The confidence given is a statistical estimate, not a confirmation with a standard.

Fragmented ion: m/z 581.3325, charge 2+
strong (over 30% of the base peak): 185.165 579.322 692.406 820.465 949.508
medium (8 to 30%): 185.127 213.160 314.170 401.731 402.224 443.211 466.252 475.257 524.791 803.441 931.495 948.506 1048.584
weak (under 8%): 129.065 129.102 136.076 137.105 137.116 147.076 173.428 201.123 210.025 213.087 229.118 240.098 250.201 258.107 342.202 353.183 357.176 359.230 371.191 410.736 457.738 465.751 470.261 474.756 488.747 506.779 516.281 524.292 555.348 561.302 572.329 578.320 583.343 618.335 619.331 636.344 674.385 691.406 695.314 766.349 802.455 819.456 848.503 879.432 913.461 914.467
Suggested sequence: LVEQLK[Label:13C(6)15N(2)]EER[Label:13C(6)15N(4)], near certain, 99%
Molecular formula: C37[13C]12H86N8[15N]6O17 | Theoretical neutral mass: 1160.6520 Da | Mass error: -1.3 ppm | Backbone bonds with an ion: 8 of 8 | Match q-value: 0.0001 | Protein match: Luc7-like protein 3 (LUC7L3, O95232) | Taxon: Homo sapiens | Precursor neutral mass: 1160.650 Da | Order not fixed by the main ion series: none
Assignments: 949.508 (y(7)); 185.165 (a(2)); 692.406 (y(5)); 820.465 (y(6)); 579.322 (y(4)); 466.252 (y(7)-H2O++); 475.257 (y(7)++); 213.160 (b(2)); 524.791 (y(8)++); 314.170 (y(2)); 443.211 (y(3)); 931.495 (y(7)-H2O); 1048.584 (y(8)); 401.731 (y(6)-H2O++); 185.127 (y(1)); 803.441 (y(6)-NH3); 402.224 (y(6)-NH3++); 470.261 (b(4)); 258.107 (internal-EQ); 802.455 (y(6)-H2O); 342.202 (b(3)); 240.098 (internal-EQ-H2O); 848.503 (b(7)); 572.329 (parent-H2O++); 410.736 (y(6)++); 357.176 (internal-VEQ); 229.118 (internal-VE); 201.123 (internal-VE-CO); 516.281 (y(8)-NH3++); 250.201 (internal-LK[Label:13C(6)15N(2)]); 371.191 (internal-EQL); 353.183 (internal-EQL-H2O); 583.343 (b(5)); 555.348 (a(5))

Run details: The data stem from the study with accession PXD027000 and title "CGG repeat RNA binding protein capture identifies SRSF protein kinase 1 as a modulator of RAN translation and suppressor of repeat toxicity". Origin (species): Homo sapiens. Conditions of this sample: strain: HEK293T; material: cells; extract: FLAG pull-down of PP7-tagged RNA. Proteolysis was carried out with trypsin. Measured on Orbitrap Fusion (HCD).